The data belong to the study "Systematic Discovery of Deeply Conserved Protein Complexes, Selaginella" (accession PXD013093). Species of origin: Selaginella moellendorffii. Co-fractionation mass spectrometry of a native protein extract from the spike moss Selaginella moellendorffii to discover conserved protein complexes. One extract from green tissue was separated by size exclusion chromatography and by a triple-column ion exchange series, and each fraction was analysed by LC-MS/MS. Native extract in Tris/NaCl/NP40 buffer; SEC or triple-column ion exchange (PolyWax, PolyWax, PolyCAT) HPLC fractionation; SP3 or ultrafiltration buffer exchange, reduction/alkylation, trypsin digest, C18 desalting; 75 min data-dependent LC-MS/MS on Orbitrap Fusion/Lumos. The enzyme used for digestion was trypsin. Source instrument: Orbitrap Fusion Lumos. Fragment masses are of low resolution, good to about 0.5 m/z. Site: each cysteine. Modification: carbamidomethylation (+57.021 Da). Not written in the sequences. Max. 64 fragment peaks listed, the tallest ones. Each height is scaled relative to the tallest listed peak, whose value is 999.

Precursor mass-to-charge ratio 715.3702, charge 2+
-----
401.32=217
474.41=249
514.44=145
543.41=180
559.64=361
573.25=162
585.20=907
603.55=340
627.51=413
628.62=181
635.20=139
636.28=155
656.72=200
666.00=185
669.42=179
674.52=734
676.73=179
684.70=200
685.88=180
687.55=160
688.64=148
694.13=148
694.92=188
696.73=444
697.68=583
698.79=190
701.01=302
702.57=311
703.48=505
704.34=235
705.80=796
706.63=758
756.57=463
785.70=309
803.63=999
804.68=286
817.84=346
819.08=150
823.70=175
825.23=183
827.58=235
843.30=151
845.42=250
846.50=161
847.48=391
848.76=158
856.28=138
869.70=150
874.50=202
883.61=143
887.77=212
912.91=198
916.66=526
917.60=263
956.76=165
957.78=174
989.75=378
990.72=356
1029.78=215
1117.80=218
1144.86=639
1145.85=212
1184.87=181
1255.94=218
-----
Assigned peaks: 401.32 [b3]; 474.41 [y4]; 514.44 [b4]; 573.25 [y10²⁺]; 603.55 [y5]; 627.51 [b5]; 628.62 [b5+i]; 666.00 [y11²⁺]; 674.52 [y6]; 756.57 [b6]; 803.63 [y7]; 804.68 [y7+i]; 827.58 [b7]; 916.66 [y8]; 917.60 [y8+i]; 956.76 [b8]; 1029.78 [y9]; 1144.86 [y10]; 1145.85 [y10+i]; 1184.87 [b10]
Best candidate: VWDLLEAEDIAR, probability 99%
Calculated mass: 1428.7249 Da
Mass error: +0.7 ppm
Species: Selaginella moellendorffii